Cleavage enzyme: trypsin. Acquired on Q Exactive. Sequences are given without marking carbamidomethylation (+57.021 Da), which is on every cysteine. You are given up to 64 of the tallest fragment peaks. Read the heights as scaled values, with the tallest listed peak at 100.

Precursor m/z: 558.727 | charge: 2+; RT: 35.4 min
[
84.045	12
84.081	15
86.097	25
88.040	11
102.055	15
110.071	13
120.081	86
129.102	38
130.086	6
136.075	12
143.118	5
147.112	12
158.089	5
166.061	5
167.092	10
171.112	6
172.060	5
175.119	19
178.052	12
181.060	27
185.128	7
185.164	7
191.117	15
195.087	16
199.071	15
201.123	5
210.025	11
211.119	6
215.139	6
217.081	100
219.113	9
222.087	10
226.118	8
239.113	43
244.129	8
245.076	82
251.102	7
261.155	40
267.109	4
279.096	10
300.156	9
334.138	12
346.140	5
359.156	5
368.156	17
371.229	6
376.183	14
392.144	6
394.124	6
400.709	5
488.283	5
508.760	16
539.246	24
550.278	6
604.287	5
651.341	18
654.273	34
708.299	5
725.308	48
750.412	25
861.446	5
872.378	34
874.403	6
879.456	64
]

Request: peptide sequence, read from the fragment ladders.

Neutral precursor mass: 1115.439 Da, from m/z 558.727 at charge 2+.

y series read C-terminus first; origin at water plus a proton (19.018):
y1 147.112: +128.094 = K
y2 261.155: +114.043 = N
y3 376.183: +115.028 = D
y4 539.246: +163.063 = Y
y5 654.273: +115.027 = D
y6 725.308: +71.035 = A
y7 872.378: +147.070 = F
Whole peptide (MH+) minus the last y ion: 244.07 = tentatively D + E, or M(+15.99) + P, order unknown

b-ion series, N-terminus onward, starting at 1.007 (a proton):
b2 245.076: +244.069 = tentatively D + E, or M(+15.99) + P, order unknown
b3 392.144: +147.068 = F

From these steps alone: <244.069>FADYDNK.

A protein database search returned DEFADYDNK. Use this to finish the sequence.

The gap of 244.069 is DE, calculated 244.070.
Its calculated mass is 1115.441 Da, and the precursor gives 1115.439.

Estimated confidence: confident
Annotation: imm. E-H2O at 84.045, imm. K-NH3 at 84.081, a1+ at 88.040, imm. E at 102.055, imm. F at 120.081, y1-H2O+ at 129.102, y1-NH3+ at 130.086, imm. Y at 136.075, y1+ at 147.112, internal-FA-CO at 191.117, a2+ at 217.081, internal-FA at 219.113, y2-NH3+ at 244.129, b2+ at 245.076, internal-DY-CO at 251.102, y2+ at 261.155, internal-DY at 279.096, internal-FAD at 334.138, y3-NH3+ at 359.156, y3+ at 376.183, b3+ at 392.144, internal-DYD at 394.124, y4+ at 539.246, y5+ at 654.273, y6+ at 725.308, y7+ at 872.378
Likely co-fragmented peptide: THEVYLAER, charge 2, m/z 559.29; its peaks: y1+ at 175.119, b2+ at 239.113, b3+ at 368.156, y4+ at 488.283, y5+ at 651.341, y6+ at 750.412, y7+ at 879.456